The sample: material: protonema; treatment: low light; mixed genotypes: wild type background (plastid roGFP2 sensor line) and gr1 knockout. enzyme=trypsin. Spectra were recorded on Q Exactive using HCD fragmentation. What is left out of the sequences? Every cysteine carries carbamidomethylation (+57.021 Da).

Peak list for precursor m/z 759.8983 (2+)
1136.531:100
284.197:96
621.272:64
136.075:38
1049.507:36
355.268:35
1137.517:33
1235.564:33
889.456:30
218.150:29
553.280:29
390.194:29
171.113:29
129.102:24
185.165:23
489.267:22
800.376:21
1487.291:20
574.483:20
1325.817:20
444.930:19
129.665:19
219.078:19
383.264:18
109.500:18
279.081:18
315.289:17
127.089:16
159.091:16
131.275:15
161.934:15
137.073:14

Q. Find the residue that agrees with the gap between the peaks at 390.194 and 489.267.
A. The residue mass of valine (V) is 99.068, which matches the gap of 99.073.

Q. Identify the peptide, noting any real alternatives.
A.
#1 LGLVSCADTIVGDAK - 99%

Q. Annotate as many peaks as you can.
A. y11 (1136.531), b3 (284.197), y10 (1049.507), a4 (355.268), y9 (889.456), y2 (218.150), y4 (390.194), b2 (171.113), y1-H2O (129.102), y5 (489.267), b4 (383.264)

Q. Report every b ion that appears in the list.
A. b2, b3 and b4.